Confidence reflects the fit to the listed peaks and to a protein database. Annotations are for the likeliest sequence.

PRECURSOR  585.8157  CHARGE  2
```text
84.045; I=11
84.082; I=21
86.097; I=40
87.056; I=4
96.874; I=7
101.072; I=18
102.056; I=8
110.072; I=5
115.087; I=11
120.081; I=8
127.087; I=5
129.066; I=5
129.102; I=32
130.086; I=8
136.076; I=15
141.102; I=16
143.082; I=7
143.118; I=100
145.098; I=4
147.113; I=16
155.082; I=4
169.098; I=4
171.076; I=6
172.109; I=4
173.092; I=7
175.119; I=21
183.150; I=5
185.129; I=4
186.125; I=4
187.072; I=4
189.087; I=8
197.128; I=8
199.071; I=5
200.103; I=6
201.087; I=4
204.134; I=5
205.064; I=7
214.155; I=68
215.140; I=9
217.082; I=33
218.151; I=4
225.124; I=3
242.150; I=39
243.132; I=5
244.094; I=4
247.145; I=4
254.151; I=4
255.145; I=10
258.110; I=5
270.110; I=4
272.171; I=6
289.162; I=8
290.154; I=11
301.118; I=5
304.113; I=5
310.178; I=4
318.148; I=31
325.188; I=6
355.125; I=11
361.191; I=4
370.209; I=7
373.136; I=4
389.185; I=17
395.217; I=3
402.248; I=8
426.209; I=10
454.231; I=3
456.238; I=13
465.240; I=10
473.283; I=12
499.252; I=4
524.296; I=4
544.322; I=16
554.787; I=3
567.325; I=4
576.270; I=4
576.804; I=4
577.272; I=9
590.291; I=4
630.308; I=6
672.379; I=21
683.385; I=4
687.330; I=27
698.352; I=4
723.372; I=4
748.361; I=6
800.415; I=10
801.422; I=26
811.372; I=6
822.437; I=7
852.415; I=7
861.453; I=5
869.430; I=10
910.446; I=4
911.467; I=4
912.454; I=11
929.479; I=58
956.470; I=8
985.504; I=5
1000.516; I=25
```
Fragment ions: y1 +R (175.12), y2 +N (289.16), y3 +L (402.25), y4 +A (473.28), y5 +A (544.32), y6 +Q (672.38), y7 +E (801.42), y8 +Q (929.48), y8^2+ (465.24), y9 +A (1000.52), b2 +[Carbamidomethyl]-LA (242.15), b3 +Q (370.21), b4 +E (499.25), b6 +QA (698.35), y8-18 (911.47), y8-17 (912.45), y8-18^2+ (456.24), a1 (143.12), a2 (214.16), internal AA-28 (115.09), internal AA (143.08), internal AQ-28 (172.11), internal AL (185.13), internal AQ (200.10), internal QE (258.11), imm E-18 (84.05), imm L/I (86.10), imm N (87.06), imm Q (101.07), imm E (102.06)
Candidates:
* [Carbamidomethyl]-LAQEQAALNR (likely)

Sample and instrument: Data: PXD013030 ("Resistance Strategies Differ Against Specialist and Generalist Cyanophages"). Recorded for this sample: organism: Synechococcus; treatment: cyanophage infection. Cleaved with trypsin. Acquisition: HCD on Q Exactive.